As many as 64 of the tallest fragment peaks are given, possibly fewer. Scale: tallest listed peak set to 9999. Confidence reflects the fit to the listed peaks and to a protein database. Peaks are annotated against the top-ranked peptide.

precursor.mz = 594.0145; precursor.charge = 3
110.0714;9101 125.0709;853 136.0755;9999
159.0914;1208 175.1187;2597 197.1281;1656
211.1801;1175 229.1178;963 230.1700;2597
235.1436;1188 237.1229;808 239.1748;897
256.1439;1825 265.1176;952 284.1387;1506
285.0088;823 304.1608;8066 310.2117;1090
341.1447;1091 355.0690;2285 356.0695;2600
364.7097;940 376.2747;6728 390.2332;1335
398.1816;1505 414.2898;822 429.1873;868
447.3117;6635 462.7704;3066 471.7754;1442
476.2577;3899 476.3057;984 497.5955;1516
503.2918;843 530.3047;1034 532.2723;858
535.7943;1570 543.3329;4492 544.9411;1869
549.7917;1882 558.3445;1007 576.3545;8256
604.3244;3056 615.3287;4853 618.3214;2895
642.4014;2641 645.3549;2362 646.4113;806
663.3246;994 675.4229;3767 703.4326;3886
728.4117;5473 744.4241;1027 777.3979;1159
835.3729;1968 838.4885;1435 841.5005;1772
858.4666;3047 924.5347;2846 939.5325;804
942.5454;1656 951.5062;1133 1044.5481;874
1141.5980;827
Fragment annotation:
376.2747,y1 +K[+229.1629]
447.3117,y2 +A
576.3545,y3 +E
675.4229,y4 +V
838.4885,y5 +Y
939.5325,y6 +T
615.3287,b4
728.4117,b5 +I
841.5005,b6 +L
942.5454,b7 +T
558.3445,y3-18
924.5347,b7-18
136.0755,imm(Y)
230.1700,whole tag
Candidate: [+229.1629]-QAGEILTYVEAK[+229.1629]
Est. probability: 99%
Monoisotopic mass: 1779.0184 Da
Mass error: +1.8 ppm
Matched intensity: 38%
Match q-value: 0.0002
Measured neutral mass: 1779.022 Da
Likely co-fragmented peptide: [+229.1629]-LAEVHGDFHPWNVLIDER (4+), giving y1 175.1187, y2 304.1608, b2 414.2898, y4 532.2723, b3 543.3329, b4 642.4014, y5 645.3549, y6 744.4241, y7 858.4666, b7 951.5062, y8 1044.5481, y9 1141.5980

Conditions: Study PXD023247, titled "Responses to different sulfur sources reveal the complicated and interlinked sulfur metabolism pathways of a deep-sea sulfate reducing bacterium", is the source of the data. Species of origin: Oceanidesulfovibrio marinus. Sample conditions: run type: fraction series; strain: CS1; material: cells. Cleavage enzyme: trypsin. Mass spectrometer Q Exactive Plus, fragmentation HCD.